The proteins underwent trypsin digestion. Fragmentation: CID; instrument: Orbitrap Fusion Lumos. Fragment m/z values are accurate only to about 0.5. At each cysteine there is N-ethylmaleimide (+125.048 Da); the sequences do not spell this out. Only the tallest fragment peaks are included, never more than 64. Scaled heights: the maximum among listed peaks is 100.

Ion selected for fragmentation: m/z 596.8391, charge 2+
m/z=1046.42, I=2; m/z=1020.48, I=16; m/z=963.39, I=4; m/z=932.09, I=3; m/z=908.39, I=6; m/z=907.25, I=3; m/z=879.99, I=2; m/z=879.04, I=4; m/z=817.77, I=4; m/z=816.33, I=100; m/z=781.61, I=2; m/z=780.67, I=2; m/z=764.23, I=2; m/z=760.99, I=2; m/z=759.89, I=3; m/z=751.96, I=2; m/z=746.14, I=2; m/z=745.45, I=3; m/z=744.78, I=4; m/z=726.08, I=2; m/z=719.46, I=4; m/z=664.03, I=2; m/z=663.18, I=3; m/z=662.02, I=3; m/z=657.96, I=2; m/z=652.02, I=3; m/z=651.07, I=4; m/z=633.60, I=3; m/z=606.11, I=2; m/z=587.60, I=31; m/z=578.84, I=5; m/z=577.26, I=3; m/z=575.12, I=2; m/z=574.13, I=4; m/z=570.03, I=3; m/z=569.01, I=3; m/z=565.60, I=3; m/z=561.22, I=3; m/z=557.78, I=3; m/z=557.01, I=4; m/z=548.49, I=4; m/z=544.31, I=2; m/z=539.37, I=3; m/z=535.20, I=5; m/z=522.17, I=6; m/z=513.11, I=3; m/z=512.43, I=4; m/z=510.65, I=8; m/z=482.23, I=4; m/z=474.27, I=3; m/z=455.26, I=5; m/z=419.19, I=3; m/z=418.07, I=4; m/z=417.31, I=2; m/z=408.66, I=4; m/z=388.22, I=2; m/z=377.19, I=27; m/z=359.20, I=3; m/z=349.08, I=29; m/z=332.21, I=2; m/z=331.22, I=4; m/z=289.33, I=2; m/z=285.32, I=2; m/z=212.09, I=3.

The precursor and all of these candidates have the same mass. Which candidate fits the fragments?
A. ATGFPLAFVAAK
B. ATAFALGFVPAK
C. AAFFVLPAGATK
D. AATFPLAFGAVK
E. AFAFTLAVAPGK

Answer A: ATGFPLAFVAAK. Count of matched b and y ions: 17 for A, 5 for B, 5 for C, 2 for D and 3 for E.

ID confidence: very strong
Ions assigned: 212.09 -> b3-H2O; 349.08 -> a4; 359.20 -> b4-H2O; 377.19 -> b4; 388.22 -> y4; 474.27 -> b5; 510.65 -> y10 2+; 535.20 -> y5; 587.60 -> precursor-H2O 2+; 719.46 -> y7; 816.33 -> y8; 963.39 -> y9; 1020.48 -> y10; 1046.42 -> b11